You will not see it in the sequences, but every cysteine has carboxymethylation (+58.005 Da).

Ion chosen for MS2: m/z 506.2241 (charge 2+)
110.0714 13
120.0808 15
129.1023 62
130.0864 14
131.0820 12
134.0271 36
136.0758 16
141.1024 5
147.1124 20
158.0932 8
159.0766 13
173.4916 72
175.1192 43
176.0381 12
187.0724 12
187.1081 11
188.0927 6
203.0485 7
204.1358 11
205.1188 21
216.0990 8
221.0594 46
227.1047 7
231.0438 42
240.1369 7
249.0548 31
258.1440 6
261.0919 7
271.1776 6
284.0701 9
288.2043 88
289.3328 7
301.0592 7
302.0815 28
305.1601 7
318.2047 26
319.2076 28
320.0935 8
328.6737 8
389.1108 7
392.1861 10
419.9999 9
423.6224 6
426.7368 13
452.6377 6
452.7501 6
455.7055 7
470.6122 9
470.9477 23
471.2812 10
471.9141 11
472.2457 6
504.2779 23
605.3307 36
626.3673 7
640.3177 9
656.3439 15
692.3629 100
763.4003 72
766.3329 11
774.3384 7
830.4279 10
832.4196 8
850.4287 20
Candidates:
- CSASTTDLR - high, 99%
Modifications: only the fixed ones; Matched intensity: 51%; Cleavages seen: 7 of 8; From protein: F-BAR domain only protein 2 (FCHO2, Q0JRZ9); Position in protein: 679-687; Species: Homo sapiens; Observed mass: 1010.434 Da
Identified fragments:
110.0714 13 unassigned
120.0808 15 unassigned
129.1023 62 unassigned
130.0864 14 unassigned
131.0820 12 int. SA-CO
134.0271 36 a1
136.0758 16 unassigned
141.1024 5 unassigned
147.1124 20 unassigned
158.0932 8 y1-NH3
159.0766 13 int. SA
173.4916 72 unassigned
175.1192 43 y1
176.0381 12 unassigned
187.0724 12 unassigned
187.1081 11 unassigned
188.0927 6 unassigned
203.0485 7 unassigned
204.1358 11 unassigned
205.1188 21 unassigned
216.0990 8 unassigned
221.0594 46 a2
227.1047 7 unassigned
231.0438 42 b2-H2O
240.1369 7 unassigned
249.0548 31 b2
258.1440 6 unassigned
261.0919 7 unassigned
271.1776 6 y2-NH3
284.0701 9 unassigned
288.2043 88 y2
289.3328 7 unassigned
301.0592 7 unassigned
302.0815 28 b3-H2O
305.1601 7 unassigned
318.2047 26 unassigned
319.2076 28 unassigned
320.0935 8 b3
328.6737 8 unassigned
389.1108 7 b4-H2O
392.1861 10 unassigned
419.9999 9 unassigned
423.6224 6 unassigned
426.7368 13 unassigned
452.6377 6 unassigned
452.7501 6 unassigned
455.7055 7 unassigned
470.6122 9 unassigned
470.9477 23 unassigned
471.2812 10 unassigned
471.9141 11 unassigned
472.2457 6 unassigned
504.2779 23 y4
605.3307 36 y5
626.3673 7 unassigned
640.3177 9 unassigned
656.3439 15 unassigned
692.3629 100 y6
763.4003 72 y7
766.3329 11 unassigned
774.3384 7 unassigned
830.4279 10 unassigned
832.4196 8 y8-H2O
850.4287 20 y8

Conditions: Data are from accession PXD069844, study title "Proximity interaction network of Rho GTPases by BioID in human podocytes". The specimen is from Homo sapiens. Sample conditions: material: immortalized podocytes, streptavidin pulldown; treatment: BioID bait Cdc42; genotype: wild type. Proteolytic enzyme: trypsin. Spectrometer: Orbitrap Fusion.